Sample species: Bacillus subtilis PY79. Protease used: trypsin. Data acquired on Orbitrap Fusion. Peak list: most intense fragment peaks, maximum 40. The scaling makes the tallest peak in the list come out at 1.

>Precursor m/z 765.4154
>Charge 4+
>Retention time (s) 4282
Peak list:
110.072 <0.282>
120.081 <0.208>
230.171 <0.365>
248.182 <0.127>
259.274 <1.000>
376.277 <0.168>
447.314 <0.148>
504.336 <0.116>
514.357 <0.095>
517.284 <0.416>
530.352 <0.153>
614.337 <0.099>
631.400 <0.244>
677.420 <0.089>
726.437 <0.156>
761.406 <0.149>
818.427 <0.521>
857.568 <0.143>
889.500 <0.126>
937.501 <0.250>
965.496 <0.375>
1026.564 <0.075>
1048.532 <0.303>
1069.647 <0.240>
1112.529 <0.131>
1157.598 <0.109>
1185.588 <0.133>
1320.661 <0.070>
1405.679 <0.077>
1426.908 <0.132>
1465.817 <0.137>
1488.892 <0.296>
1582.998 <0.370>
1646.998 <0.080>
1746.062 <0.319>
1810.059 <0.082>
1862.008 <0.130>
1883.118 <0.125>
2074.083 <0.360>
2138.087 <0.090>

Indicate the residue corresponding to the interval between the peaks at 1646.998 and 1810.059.
It works out to 163.061, which fits tyrosine (Y) (residue mass 163.063).

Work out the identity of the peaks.
376.277 is y1 +K[TMT6plex] | 447.314 is y2 +A | 1646.998 is y11 | 1810.059 is y12 +Y | 517.284 is b3 +[TMT6plex]-TGE | 614.337 is b4 +P | 761.406 is b5 +F | 818.427 is b6 +G | 965.496 is b7 +F | 1112.529 is b8 +M[Oxidation] | 2138.087 is b15 | 530.352 is y3-CH4SO | 631.400 is y4-CH4SO | 857.568 is y6-CH4SO | 1069.647 is y8-CH4SO | 1426.908 is y9-CH4SO | 1582.998 is y11-CH4SO | 1746.062 is y12-CH4SO | 1883.118 is y13-CH4SO | 1048.532 is b8-CH4SO | 1185.588 is b9-CH4SO | 1405.679 is b11-CH4SO | 1862.008 is b13-CH4SO | 2074.083 is b15-CH4SO | 937.501 is a7 | 514.357 is internal-GVK[TMT6plex] | 677.420 is internal-YGVK[TMT6plex] | 110.072 is imm H | 120.081 is imm F | 230.171 is whole tag

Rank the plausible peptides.
[TMT6plex]-TGEPFGFM[Oxidation]HYGVK[TMT6plex]PDIITM[Oxidation]AK[TMT6plex]
Posterior probability: 99%

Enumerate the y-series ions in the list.
y1, y2, y11 and y12.